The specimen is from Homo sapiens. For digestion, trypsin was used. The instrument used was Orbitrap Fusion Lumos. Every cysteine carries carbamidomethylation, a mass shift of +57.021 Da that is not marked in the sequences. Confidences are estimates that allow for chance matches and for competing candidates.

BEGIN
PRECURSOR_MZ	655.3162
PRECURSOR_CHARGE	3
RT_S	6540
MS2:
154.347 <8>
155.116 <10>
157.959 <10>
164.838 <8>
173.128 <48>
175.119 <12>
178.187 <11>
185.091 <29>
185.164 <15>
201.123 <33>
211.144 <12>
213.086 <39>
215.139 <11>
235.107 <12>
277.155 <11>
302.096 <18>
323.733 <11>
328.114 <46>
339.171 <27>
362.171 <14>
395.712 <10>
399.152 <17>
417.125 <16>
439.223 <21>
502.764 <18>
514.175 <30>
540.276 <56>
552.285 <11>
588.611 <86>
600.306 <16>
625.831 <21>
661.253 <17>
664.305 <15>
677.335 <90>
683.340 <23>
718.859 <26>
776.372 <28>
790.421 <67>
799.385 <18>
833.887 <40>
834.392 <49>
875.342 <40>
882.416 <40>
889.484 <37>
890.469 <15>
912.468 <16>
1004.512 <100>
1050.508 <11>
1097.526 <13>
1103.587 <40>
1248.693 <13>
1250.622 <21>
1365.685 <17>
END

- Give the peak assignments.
  y1+ +R: 175.119
y3+ +YT: 439.223
y4+ +T: 540.276
y5+ +H: 677.335
y5++: 339.171
y6+ +L: 790.421
y6++: 395.712
y7+ +V: 889.484
y8+ +D: 1004.512
y8++: 502.764
y9+ +V: 1103.587
y9++: 552.285
y10++ +F: 625.831
y11+ +D: 1365.685
y11++: 683.340
y12++ +A: 718.859
y13++ +D: 776.372
y14++ +D: 833.887
y15++ +P: 882.416
y15+++: 588.611
b2+ +LS: 201.123
a2+: 173.128
int. SP: 185.091
int. PD: 213.086
int. DDA: 302.096
int. PDD: 328.114
int. DFV: 362.171
int. PDDA: 399.152
int. DDAD: 417.125
int. PDDAD: 514.175
y14++ M+1: 834.392

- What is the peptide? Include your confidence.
    LSPDDADFVDVLHTYTR (confidence 99%)